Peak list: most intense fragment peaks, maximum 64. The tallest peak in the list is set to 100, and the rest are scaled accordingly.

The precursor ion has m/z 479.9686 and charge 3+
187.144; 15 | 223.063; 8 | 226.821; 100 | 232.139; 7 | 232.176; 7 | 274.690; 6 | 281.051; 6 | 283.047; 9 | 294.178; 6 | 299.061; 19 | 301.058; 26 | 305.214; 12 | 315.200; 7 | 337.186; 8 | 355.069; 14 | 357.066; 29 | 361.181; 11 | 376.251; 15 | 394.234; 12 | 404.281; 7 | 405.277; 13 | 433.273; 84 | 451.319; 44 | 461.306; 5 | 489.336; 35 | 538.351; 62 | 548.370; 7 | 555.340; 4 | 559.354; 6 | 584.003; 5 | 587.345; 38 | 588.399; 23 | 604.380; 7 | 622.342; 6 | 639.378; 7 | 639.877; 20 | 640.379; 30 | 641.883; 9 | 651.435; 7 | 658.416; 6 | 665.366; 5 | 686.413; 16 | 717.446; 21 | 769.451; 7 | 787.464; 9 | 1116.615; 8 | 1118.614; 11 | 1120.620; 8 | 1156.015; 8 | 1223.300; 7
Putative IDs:
- [TMTpro]-QPGVTISK[TMTpro]	confident
Mass error: -0.6 ppm; Share of listed intensity explained: 36%; Cleavages seen: 6 of 7; From protein: Putative amidohydrolase (Bd0943, Q6MPB5); Protein's organism: Bdellovibrio bacteriovorus; Measured neutral mass: 1436.884 Da; Order not fixed by the main ion series: P2-G3
Assigned peaks: 433.273 (b1), 538.351 (y2), 451.319 (y1), 587.345 (b3), 686.413 (b4), 405.277 (a1), 305.214 (cleaved tag), 787.464 (b5), 651.435 (y3), 769.451 (b5-H2O), 658.416 (a4), 559.354 (a3)

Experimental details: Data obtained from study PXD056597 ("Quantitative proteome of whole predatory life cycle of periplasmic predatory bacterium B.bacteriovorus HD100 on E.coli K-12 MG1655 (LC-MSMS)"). The biological material was derived from Bdellovibrio bacteriovorus HD100. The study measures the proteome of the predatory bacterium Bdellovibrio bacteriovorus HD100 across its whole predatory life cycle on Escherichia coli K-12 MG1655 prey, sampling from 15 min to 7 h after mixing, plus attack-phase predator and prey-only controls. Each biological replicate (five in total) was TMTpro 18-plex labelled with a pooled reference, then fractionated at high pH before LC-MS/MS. Conditions of this sample: strain: HD100 and K-12 MG1655; material: cell pellet; genotype: wild type; medium: Ca/HEPES buffer. Proteins were proteolysed with trypsin. The instrument was Orbitrap Fusion Lumos.